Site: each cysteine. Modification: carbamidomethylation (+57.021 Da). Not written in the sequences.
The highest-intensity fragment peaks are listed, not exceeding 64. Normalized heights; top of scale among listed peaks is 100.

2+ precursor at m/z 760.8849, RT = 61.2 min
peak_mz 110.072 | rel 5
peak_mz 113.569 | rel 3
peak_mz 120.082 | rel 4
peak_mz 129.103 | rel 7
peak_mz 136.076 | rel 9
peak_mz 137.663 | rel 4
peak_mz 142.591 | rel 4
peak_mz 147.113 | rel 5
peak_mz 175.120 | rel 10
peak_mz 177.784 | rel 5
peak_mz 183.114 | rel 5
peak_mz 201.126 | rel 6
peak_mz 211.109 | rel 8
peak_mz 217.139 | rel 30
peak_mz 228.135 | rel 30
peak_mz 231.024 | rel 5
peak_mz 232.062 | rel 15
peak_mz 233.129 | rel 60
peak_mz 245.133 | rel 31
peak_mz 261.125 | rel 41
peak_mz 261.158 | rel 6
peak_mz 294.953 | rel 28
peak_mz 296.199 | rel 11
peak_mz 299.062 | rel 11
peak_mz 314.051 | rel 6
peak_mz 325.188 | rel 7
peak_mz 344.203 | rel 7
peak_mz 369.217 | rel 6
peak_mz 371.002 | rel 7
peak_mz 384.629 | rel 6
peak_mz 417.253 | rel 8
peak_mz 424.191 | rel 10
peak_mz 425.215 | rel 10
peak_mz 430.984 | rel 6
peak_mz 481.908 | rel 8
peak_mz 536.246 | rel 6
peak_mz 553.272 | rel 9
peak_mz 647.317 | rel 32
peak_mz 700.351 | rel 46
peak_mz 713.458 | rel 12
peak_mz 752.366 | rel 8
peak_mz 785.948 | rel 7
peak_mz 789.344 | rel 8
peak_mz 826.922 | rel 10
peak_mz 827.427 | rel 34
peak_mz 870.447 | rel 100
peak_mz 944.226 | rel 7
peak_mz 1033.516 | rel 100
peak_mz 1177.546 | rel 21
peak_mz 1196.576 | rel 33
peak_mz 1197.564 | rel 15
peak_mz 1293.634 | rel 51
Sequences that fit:
#1 LNPYYGLFQYSR	secure, 99%
Error: +6.1 ppm | Explained intensity: 62% | Bonds covered: 8 of 11 | Observed mass: 1519.755 Da | Residues the ladder does not order: L1-N2, G6-L7, Y10-S11
What each peak is: 120.082 imm(F) | 136.076 imm(Y) | 175.120 y1 | 211.109 b2-NH3 | 228.135 b2 | 233.129 int(PY-CO) | 261.125 int(PY) | 325.188 b3 | 424.191 int(PYY) | 425.215 y3 | 536.246 y4-NH3 | 553.272 y4 | 647.317 y10²⁺ | 700.351 y5 | 752.366 precursor-NH3²⁺ | 870.447 y7 | 1033.516 y8 | 1196.576 y9 | 1293.634 y10

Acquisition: Biological source: Homo sapiens. Method used for fragmentation: HCD.